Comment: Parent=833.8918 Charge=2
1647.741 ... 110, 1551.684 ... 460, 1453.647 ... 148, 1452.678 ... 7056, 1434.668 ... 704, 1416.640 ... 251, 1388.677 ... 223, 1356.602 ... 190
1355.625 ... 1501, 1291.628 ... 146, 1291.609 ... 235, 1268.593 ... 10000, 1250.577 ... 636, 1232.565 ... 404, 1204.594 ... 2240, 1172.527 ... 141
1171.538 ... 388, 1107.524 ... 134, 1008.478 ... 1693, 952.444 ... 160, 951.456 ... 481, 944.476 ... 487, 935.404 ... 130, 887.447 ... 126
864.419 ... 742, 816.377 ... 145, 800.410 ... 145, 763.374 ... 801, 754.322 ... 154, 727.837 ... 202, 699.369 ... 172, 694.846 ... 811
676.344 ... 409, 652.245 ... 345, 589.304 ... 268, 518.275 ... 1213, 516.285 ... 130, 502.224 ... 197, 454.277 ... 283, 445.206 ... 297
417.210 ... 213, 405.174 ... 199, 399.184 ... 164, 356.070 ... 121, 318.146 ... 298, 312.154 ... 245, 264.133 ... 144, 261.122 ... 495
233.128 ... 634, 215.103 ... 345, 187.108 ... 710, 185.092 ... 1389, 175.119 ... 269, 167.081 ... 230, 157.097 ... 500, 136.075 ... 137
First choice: DVPSPYGSTSSAPVM[+15.9949]R
Match confidence: confident, 99%
Other candidates: none in contention
PTMs: oxidation on M15
Error: +1.3 ppm
Matched intensity: 86%
Cleavages seen: 11 of 15
Neutral mass: 1665.769 Da
Order taken from the database: D1-V2, S11-A12, P13-M15
Interpreted peaks: Y immonium 136.075; PS-CO internal 157.097; PS-H2O internal 167.081; y1 175.119; PS internal 185.092; a2 187.108; b2 215.103; PY-CO internal 233.128; PY internal 261.122; b3 312.154; PYG internal 318.146; b4 399.184; SPYG internal 405.174; PSPY internal 445.206; y4-CH4SO 454.277; y4 518.275; y6 676.344; y7 763.374; y8 864.419; y10-CH4SO 944.476; y9 951.456; y10 1008.478; y11 1171.538; y12-CH4SO 1204.594; y12-H2O 1250.577; y12 1268.593; y13-CH4SO 1291.628; y13 1355.625; y14-CH4SO 1388.677; y14-H2O 1434.668; y14 1452.678

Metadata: Derived from Arabidopsis thaliana. Sample details: strain: Col-0; material: root; treatment: biotin 150 µM, 1 h; extract: streptavidin pull-down of biotinylated proteins. Digestion was done with trypsin. MS used: Q Exactive HF. Multiply charged fragments may be listed at their singly charged m/z, since the data were charge-deconvoluted.